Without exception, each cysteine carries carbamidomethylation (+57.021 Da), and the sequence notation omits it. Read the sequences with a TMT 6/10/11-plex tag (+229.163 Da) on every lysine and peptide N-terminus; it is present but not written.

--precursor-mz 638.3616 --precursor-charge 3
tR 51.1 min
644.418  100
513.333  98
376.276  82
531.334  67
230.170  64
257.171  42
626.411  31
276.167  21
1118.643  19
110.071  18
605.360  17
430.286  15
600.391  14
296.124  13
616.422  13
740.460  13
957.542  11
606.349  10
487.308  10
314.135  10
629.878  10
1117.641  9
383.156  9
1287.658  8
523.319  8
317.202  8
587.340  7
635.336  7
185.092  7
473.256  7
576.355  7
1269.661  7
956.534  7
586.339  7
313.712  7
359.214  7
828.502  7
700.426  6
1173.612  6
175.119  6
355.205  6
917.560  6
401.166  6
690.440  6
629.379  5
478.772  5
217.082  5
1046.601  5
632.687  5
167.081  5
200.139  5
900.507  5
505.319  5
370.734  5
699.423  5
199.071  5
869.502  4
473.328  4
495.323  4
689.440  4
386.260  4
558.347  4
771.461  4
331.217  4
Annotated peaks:
y1+ 376.276
y2+ 513.333
y2++ 257.171
y3+ 626.411
y3++ 313.712
y4+ 740.460
y4++ 370.734
y5+ 869.502
y6+ 956.534
y6++ 478.772
y9+ 1269.661
y9++ 635.336
b1+ 317.202
b2+ 430.286
b3+ 531.334
b4+ 644.418
b6+ 828.502
b7+ 957.542
b9+ 1173.612
b10+ 1287.658
y2-H2O+ 495.323
a4+ 616.422
parent-NH3+++ 632.687
int(PS-H2O) 167.081
int(PS) 185.092
int(SE-H2O) 199.071
int(SE) 217.082
int(PSE-H2O) 296.124
int(PSE) 314.135
int(PSES) 401.166
H immonium 110.071
tag ion 230.170
Peptide: SLTIPSESENIHK
Estimated probability: 99%
Modified residues: only the fixed ones; Elemental formula: C78[13C]8H143N19[15N]2O27; Explained intensity: 74%; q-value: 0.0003; Protein: FERM, ARHGEF and pleckstrin domain-containing protein 1 (Farp1, F8VPU2); Location: 985-997; Taxon: Mus musculus; Neutral mass: 1912.063 Da; Peptide ends: one end was not made by the enzyme

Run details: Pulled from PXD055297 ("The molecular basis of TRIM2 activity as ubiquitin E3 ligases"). The study covers Homo sapiens and Mus musculus. Conditions of this sample: method: TMT isobaric labelling, high pH reversed-phase fractionation, nanoLC-MS/MS DDA; fraction: fraction 11. Protein cleavage by trypsin. The fragments were produced by HCD.